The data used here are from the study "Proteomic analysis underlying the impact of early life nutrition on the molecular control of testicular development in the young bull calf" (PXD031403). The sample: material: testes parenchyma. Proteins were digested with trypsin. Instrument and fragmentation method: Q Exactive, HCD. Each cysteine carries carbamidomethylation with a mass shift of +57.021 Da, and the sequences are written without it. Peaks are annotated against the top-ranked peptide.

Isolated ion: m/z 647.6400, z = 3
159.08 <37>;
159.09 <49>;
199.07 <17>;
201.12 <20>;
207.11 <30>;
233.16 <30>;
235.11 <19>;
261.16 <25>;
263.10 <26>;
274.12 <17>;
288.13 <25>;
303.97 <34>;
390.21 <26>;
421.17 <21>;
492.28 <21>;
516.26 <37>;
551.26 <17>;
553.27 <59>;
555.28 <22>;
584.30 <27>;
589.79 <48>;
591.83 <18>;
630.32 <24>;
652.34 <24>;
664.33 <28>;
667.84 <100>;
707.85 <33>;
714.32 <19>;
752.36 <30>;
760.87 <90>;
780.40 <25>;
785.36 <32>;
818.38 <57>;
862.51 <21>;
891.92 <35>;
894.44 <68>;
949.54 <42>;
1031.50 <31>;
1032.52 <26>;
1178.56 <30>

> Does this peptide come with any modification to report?
No, nothing to report.

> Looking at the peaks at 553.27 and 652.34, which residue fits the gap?
The gap equals 99.07 and corresponds to valine (V), which has a residue mass of 99.07.

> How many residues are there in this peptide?
Number of residues: 17.

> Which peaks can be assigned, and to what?
- y4, 390.21
- y5 +Y, 553.27
- y6 +V, 652.34
- y7 +Q, 780.40
- y8 +N, 894.44
- y9 +H, 1031.50
- y9(2+), 516.26
- y10 +F, 1178.56
- y10(2+), 589.79
- y12(2+) +GV, 667.84
- y13(2+) +W, 760.87
- y14(2+) +D, 818.38
- y15(2+) +F, 891.92
- b2 +AS, 159.08
- b4 +FD, 421.17
- y11-18(2+), 630.32
- y13-17(2+), 752.36
- b3-18, 288.13
- int. SF-28, 207.11
- int. SF, 235.11
- int. FD, 263.10
- imm W, 159.09

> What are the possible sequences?
ASFDWGVFHNQVYGGTR - 99%

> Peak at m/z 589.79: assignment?
The peak at m/z 589.79 belongs to y10(2+), i.e. the last 10 residues (FHNQVYGGTR), charge 2+.

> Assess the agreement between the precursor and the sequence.
A theoretical m/z of 647.6395 puts the error at +0.8 ppm.

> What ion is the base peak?
That peak, m/z 667.84, is y12(2+): the last 12 residues (GVFHNQVYGGTR), charge 2+.

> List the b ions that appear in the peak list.
b2 and b4.